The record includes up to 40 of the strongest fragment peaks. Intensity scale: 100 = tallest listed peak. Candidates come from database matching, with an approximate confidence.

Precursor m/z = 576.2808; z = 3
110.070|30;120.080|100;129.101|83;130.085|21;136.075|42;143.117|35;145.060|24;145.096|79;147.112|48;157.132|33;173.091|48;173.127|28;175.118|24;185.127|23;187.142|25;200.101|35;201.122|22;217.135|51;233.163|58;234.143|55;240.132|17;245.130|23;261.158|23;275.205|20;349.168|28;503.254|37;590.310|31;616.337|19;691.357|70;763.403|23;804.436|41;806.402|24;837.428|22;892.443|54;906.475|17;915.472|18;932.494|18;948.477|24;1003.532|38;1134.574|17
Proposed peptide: SGTEAFMAQLTGEEKK
P(correct): 0.99
Mods: none | Elemental formula: C73H119N19O27S | Mass error: -2.2 ppm | Explained intensity: 37% | Order not shown by the fragments: S1-G2, T3-F6, G12-E14
Assigned peaks: 147.112 y1 +K; 275.205 y2 +K; 590.310 y5 +GEE; 691.357 y6 +T; 804.436 y7 +L; 932.494 y8 +Q; 1003.532 y9 +A; 1134.574 y10 +M; 145.060 b2 +SG; 129.101 y1-H2O; 130.085 y1-NH3; 915.472 y8-NH3; 120.080 F immonium

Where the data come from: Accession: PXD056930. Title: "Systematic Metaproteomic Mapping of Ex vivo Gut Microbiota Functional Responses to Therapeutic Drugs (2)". Sample details: organism: human gut metagenome; material: feces (ex vivo cultured gut microbiota). The enzyme used for digestion was trypsin. Run on Orbitrap Exploris 480, fragmented with HCD.